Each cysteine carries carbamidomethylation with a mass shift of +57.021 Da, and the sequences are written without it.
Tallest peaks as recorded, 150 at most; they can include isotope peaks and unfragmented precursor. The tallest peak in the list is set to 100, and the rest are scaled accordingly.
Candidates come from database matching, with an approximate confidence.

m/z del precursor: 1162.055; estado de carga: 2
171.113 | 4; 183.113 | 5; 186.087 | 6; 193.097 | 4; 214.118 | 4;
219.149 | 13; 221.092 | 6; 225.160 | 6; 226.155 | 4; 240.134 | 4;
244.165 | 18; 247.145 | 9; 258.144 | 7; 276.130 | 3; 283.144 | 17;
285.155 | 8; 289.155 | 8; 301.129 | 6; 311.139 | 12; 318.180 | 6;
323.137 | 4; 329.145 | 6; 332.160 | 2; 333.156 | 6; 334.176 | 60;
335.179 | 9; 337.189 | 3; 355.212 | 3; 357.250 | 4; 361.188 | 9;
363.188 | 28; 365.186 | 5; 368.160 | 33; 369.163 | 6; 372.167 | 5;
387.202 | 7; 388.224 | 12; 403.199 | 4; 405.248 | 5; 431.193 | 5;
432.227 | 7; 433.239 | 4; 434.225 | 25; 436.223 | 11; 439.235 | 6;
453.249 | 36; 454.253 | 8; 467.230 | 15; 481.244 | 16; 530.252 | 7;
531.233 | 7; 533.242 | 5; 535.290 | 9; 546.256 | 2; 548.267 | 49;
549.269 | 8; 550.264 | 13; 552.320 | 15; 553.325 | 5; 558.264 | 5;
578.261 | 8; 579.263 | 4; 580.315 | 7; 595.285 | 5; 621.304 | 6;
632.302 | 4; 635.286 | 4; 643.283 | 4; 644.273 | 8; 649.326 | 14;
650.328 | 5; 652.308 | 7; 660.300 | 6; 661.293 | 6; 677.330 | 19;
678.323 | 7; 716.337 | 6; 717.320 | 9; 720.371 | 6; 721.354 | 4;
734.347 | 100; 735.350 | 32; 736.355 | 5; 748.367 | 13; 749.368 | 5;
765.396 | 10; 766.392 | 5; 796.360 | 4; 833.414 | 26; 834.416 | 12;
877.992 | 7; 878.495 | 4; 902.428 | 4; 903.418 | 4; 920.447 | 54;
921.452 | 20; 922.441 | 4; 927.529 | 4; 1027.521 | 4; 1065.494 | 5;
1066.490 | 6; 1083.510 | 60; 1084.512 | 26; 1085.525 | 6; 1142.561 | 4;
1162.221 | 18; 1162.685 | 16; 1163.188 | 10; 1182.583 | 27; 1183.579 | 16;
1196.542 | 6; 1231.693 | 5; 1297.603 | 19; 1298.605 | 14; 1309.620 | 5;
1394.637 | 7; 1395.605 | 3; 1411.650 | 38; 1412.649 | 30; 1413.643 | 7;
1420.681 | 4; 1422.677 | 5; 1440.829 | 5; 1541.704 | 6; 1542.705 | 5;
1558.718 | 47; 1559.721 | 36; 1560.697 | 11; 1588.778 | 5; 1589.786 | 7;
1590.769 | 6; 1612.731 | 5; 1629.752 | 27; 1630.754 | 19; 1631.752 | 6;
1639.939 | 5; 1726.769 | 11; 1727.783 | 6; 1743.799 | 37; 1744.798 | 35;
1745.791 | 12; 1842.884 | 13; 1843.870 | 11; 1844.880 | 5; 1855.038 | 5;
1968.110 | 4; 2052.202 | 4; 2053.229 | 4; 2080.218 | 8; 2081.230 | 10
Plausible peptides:
- LGYFVNAFNDVYSVWNASEK (99%)
Elemental formula: C109H151N25O32
Explained intensity: 72%
Backbone bonds with an ion: 16 of 19
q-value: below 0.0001
From protein: Transcobalamin-like C-terminal domain-containing protein (DPMN_089122, A0A9D4KVD0)
Protein positions: 86-105
Order not shown by the fragments: L1-G2, S18-K20
Marked peaks:
363.188 → y3
434.225 → y4
548.267 → y5
734.347 → y6
833.414 → y7
920.447 → y8
1083.510 → y9
1182.583 → y10
1297.603 → y11
1411.650 → y12
1558.718 → y13
1629.752 → y14
1743.799 → y15
171.113 → b2
334.176 → b3
481.244 → b4
580.315 → b5
765.396 → b7
258.144 → y2-H2O
530.252 → y5-H2O
716.337 → y6-H2O
717.320 → y6-NH3
902.428 → y8-H2O
903.418 → y8-NH3
1065.494 → y9-H2O
1066.490 → y9-NH3
1541.704 → y13-NH3
1612.731 → y14-NH3
1726.769 → y15-NH3
677.330 → b6-NH3
748.367 → b7-NH3
453.249 → a4
552.320 → a5
186.087 → NA internal
193.097 → GY-CO internal
214.118 → VN internal
219.149 → FV-CO internal
221.092 → GY internal
247.145 → FV internal
283.144 → YF-CO internal
285.155 → VNA internal
301.129 → WN internal
311.139 → YF internal
329.145 → NDV internal
333.156 → NAF internal
361.188 → FVN internal
368.160 → GYF internal
372.167 → WNA internal
432.227 → FVNA internal
467.230 → GYFV internal
335.179 → b3 isotope
369.163 → GYF internal isotope
454.253 → a4 isotope
549.269 → y5 isotope
553.325 → a5 isotope
735.350 → y6 isotope
736.355 → y6 2nd isotope
749.368 → b7-NH3 isotope
834.416 → y7 isotope
921.452 → y8 isotope
1084.512 → y9 isotope
1183.579 → y10 isotope
1298.605 → y11 isotope
1412.649 → y12 isotope
1413.643 → y12 2nd isotope
1542.705 → y13-NH3 isotope
1559.721 → y13 isotope
1630.754 → y14 isotope
1631.752 → y14 2nd isotope
1727.783 → y15-NH3 isotope
1744.798 → y15 isotope
1745.791 → y15 2nd isotope

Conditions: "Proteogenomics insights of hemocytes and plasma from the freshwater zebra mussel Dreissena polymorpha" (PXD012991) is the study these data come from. Sample origin: Dreissena polymorpha. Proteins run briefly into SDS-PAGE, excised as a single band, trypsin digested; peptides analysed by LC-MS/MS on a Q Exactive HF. The protein sample was treated with trypsin for digestion.